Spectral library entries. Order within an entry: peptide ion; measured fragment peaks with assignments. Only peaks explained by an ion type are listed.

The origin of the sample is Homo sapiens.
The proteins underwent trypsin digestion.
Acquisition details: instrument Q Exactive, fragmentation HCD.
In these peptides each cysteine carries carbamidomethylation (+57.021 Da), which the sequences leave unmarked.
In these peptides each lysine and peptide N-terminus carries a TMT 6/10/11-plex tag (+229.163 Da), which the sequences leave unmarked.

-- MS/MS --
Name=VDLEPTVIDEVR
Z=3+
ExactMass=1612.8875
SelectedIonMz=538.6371
158.092: 5 y1-NH3,
171.113: 9 internal PT-CO,
173.128: 1 internal TV-CO,
175.119: 20 y1,
181.097: 11 internal PT-H2O,
183.113: 6 internal TV-H2O,
199.108: 7 internal PT,
201.123: 3 internal TV,
229.118: 5 internal DL,
230.170: 20 tag ion,
245.077: 9 internal DE,
257.161: 8 y2-NH3,
274.187: 29 y2,
280.166: 2 internal PTV-H2O,
298.176: 1 internal PTV,
301.244: 7 a1,
329.239: 11 b1,
358.161: 4 internal DLE,
386.203: 1 y3-NH3,
403.230: 26 y3,
444.266: 100 b2,
457.229: 2 internal VIDE,
501.229: 2 y4-NH3,
518.257: 26 y4,
529.355: 8 a3,
557.350: 41 b3,
631.341: 39 y5,
658.398: 21 a4,
686.393: 56 b4,
730.410: 23 y6,
783.445: 4 b5,
813.448: 2 y7-H2O,
831.459: 16 y7,
866.482: 11 b6-H2O,
884.487: 6 b6,
910.504: 5 y8-H2O,
928.510: 10 y8
Estimated confidence: 99%

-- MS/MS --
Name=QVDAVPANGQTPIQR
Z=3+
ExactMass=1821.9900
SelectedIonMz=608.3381
141.102: 12 internal PA-CO,
169.097: 12 internal PA,
175.119: 20 y1,
230.170: 31 tag ion,
283.139: 6 internal PAN,
286.151: 7 y2-NH3,
303.178: 5 y2,
330.233: 5 a1,
339.203: 4 internal PIQ,
340.162: 4 internal PANG,
358.229: 17 b1,
416.261: 4 y3,
457.297: 8 b2,
496.287: 8 y4-NH3,
513.314: 24 y4,
572.324: 88 b3,
614.362: 14 y5,
643.361: 100 b4,
714.435: 12 a5,
742.428: 39 b5,
799.442: 13 y7,
896.457: 5 y8-NH3,
913.486: 21 y8,
967.494: 5 y9-NH3,
984.522: 14 y9,
1081.575: 19 b9
Estimated confidence: 99%